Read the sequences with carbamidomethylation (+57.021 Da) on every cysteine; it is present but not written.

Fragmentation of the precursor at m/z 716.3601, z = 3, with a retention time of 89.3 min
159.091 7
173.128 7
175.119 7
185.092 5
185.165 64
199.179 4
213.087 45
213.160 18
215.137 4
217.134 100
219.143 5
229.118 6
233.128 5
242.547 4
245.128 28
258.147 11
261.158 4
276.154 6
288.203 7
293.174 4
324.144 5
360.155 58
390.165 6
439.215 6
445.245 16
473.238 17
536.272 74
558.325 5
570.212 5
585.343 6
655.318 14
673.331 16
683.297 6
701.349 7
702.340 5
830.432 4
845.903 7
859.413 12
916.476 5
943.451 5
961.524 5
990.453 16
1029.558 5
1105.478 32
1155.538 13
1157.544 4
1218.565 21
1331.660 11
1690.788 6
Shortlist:
  VLPFPDFLLDMWHPYEK [secure]
Modified residues: none | Theoretical neutral mass: 2146.0598 Da | Mass error: -0.6 ppm | Matched intensity: 83% | Backbone bonds with an ion: 11 of 16 | Species: Dreissena polymorpha | Observed mass: 2146.058 Da
Identified fragments: 159.091 is Imm-W, 185.092 is int PD-CO, 185.165 is a_2, 213.087 is int PD, 213.160 is b_2, 217.134 is int PF-CO, 229.118 is int LD, 245.128 is int PF, 258.147 is y_2-H2O, 261.158 is int FL, 276.154 is y_2, 324.144 is int WH, 360.155 is int FPD, 390.165 is int PYE, 439.215 is y_3, 473.238 is int PDFL, 536.272 is y_4, 570.212 is int DMWH, 655.318 is y_5-H2O, 673.331 is y_5, 701.349 is int PDFLLD, 845.903 is y_13 2+, 859.413 is y_6, 990.453 is y_7, 1105.478 is y_8, 1218.565 is y_9, 1331.660 is y_10, 1690.788 is y_13

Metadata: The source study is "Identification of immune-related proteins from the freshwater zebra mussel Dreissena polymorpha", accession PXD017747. Derived from Dreissena polymorpha. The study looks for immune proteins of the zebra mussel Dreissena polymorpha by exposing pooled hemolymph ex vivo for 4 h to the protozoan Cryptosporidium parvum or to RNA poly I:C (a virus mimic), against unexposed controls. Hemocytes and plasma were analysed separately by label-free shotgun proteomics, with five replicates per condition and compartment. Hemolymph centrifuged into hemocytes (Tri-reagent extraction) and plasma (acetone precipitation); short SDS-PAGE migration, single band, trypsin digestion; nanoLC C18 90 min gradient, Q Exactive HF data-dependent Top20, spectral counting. Proteolytic enzyme: trypsin. Which instrument? Q Exactive HF.